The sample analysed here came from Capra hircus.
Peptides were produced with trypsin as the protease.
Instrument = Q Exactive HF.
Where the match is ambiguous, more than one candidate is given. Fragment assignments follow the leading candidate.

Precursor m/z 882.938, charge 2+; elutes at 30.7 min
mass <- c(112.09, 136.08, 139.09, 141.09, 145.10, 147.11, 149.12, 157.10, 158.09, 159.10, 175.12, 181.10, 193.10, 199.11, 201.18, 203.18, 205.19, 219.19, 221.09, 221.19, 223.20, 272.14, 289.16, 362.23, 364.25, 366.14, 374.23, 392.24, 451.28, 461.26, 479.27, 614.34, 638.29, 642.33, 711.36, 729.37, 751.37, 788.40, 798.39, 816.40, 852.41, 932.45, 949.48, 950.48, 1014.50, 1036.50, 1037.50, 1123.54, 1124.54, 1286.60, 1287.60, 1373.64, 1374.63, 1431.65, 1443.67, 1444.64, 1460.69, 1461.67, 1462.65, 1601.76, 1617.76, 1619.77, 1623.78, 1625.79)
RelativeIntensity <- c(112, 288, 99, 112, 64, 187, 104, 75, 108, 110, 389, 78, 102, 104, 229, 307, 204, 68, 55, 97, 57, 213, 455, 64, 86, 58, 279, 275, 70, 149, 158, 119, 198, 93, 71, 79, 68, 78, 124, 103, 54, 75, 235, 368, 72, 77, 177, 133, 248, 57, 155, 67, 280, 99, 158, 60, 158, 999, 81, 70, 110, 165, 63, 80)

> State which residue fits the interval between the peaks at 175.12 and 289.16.
The spacing of 114.04 matches asparagine (N), whose residue mass is 114.04.

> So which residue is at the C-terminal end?
Arginine, R.

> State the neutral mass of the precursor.
With 1.00728 as the proton mass, (m/z − 1.00728) × 2 = 1763.861 Da.

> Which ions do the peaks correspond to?
175.12 y1+ | 289.16 y2+ | 638.29 y5+ | 751.37 y6+ | 852.41 y7+ | 949.48 y8+ | 1036.50 y9+ | 1123.54 y10+ | 1286.60 y11+ | 1373.64 y12+ | 392.24 b1+ | 479.27 b2+ | 642.33 b3+ | 729.37 b4+ | 816.40 b5+ | 1014.50 b7+ | 158.09 y1-NH3+ | 272.14 y2-NH3+ | 932.45 y8-NH3+ | 461.26 b2-H2O+ | 711.36 b4-H2O+ | 798.39 b5-H2O+ | 364.25 a1+ | 451.28 a2+ | 614.34 a3+ | 788.40 a5+ | 112.09 Imm-R-NH3 | 136.08 Imm-Y

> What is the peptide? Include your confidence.
(+304.21)-SSYSSPTIGYENR
How sure: 99%

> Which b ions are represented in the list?
b1, b2, b3, b4, b5 and b7.

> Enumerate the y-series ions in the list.
y1, y2, y5, y6, y7, y8, y9, y10, y11 and y12.

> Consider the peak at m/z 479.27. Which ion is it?
The peak at m/z 479.27 is the ion b2+, which here means the first 2 residues (SS), charge 1+.